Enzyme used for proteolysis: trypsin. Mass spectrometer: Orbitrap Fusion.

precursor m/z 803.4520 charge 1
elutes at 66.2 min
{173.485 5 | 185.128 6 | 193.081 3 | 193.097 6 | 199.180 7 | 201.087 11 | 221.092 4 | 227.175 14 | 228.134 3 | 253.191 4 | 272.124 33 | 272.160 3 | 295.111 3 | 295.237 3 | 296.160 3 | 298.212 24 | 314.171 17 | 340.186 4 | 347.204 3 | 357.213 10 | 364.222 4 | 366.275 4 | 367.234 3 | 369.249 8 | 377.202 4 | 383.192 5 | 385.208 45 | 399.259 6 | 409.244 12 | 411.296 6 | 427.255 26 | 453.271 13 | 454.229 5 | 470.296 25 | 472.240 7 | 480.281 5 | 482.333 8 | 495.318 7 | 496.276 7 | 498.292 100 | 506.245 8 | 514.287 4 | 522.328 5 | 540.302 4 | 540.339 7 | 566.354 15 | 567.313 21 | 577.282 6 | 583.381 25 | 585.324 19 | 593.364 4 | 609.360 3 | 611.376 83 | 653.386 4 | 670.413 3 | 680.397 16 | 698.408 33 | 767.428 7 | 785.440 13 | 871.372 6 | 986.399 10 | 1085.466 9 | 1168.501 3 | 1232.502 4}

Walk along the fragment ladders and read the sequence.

The precursor ion at m/z 803.4520 carries charge 1+, so its neutral mass is 802.445 Da.

Beginning at water plus a proton (19.018), read the y ions from the C-terminus:
y2 193.081: +174.063 = a mass that would fit A + C, or S + S
y4 377.202: +184.121 = a mass that would fit A + L/I
y5 506.245: +129.043 = E
y6 577.282: +71.037 = A
Last y ion to MH+: 226.17 = tentatively L/I + L/I

From a start of one proton (1.007), the b ions read from the N-terminal end:
b2 227.175: +226.168 = tentatively L/I + L/I
b3 298.212: +71.037 = A
b4 427.255: +129.043 = E
b5 498.292: +71.037 = A
b6 611.376: +113.084 = L/I
b7 698.408: +87.032 = S
MH+ less water exceeds the last b ion by 87.03, corresponding to S

That gives (226.168 Da)AEALSS; these steps do not settle the rest. I and L are not distinguished.

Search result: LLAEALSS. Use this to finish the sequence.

LL accounts for the 226.168 gap (calc. 226.168).
Peptide mass: 802.444 Da (calculated).

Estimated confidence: near certain, 99%
Peak identities: 498.292: b5 | 611.376: b6 | 385.208: LAEA internal | 698.408: b7 | 272.124: AEA internal | 427.255: b4 | 470.296: a5 | 583.381: a6 | 298.212: b3 | 314.171: LAE internal | 680.397: b7-H2O | 227.175: b2 | 785.440: prec-H2O | 409.244: b4-H2O | 201.087: AE internal | 506.245: y5 | 199.180: a2 | 185.128: LA internal | 577.282: y6 | 399.259: a4 | 480.281: b5-H2O | 377.202: y4 | 593.364: b6-H2O | 670.413: a7 | 193.081: y2 | 272.160: ALS internal | 296.160: LAE-H2O internal